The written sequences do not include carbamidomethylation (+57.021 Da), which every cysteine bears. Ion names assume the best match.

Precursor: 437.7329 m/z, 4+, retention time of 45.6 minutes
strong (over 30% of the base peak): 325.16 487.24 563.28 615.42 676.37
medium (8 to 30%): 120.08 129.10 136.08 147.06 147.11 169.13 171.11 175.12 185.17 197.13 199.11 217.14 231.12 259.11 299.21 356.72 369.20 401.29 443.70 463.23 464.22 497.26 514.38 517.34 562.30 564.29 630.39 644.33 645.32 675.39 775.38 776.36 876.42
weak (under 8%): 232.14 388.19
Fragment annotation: 120.08 [immonium F]; 136.08 [immonium Y]; 169.13 [int(VP-CO)]; 171.11 [int(PT-CO)]; 175.12 [y1]; 197.13 [int(VP)]; 199.11 [int(PT)]; 232.14 [y2]; 325.16 [y8+++]; 369.20 [y3]; 388.19 [y6++]; 464.22 [b4]; 487.24 [y8++]; 497.26 [y4]; 563.28 [b5]; 644.33 [y5]; 676.37 [b6]; 775.38 [y6]; 876.42 [y7]
First choice: KGN(+0.98)YVLVPTMFQHGR
Reliability: high
Other possibilities: none
PTMs: deamidation on N3
Chemical formula: C79H122N22O21S
Theoretical neutral mass: 1746.8876 Da
Share of listed intensity explained: 59%
Bond coverage: 11 of 14
Source protein: Calpain-6 (CAPN6, Q9Y6Q1)
Protein positions: 464-478
Taxon: Homo sapiens
Neutral mass: 1746.902 Da

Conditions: Taxonomy: Homo sapiens. The proteins were cleaved with trypsin. Fragmentation type: HCD.